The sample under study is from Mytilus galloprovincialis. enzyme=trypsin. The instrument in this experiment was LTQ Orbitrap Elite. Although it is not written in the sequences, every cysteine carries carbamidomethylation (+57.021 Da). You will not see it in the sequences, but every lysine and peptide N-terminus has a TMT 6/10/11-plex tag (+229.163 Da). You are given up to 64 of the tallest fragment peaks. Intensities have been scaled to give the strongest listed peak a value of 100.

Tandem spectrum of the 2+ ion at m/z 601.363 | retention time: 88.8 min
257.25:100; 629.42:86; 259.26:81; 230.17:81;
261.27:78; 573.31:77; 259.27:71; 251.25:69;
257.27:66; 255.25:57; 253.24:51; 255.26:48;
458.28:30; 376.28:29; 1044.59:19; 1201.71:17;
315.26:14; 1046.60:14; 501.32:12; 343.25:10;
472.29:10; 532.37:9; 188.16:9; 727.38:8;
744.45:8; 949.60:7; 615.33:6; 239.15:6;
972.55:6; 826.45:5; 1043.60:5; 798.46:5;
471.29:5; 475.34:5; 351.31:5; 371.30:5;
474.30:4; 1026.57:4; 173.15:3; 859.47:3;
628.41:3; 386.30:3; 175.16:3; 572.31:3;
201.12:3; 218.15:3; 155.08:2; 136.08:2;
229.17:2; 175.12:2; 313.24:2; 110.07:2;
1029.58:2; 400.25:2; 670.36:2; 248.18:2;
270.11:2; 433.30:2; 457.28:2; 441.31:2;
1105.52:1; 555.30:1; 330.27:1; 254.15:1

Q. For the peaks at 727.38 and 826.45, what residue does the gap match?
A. Peak-to-peak difference 99.07; matches valine (V), residue mass 99.07.

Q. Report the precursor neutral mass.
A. 1200.711 Da, which is the difference m/z − 1.00728 multiplied by 2.

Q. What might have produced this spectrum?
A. {"LDDPGVK": "99%"}

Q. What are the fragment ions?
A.
- 230.17: intact tag
- 254.15: int. PGV
- 270.11: int. DPG
- 315.26: a1
- 343.25: b1
- 376.28: y1
- 458.28: b2
- 475.34: y2
- 532.37: y3
- 555.30: b3-H2O
- 573.31: b3
- 629.42: y4
- 670.36: b4
- 727.38: b5
- 744.45: y5
- 798.46: a6
- 826.45: b6
- 859.47: y6
- 1201.71: precursor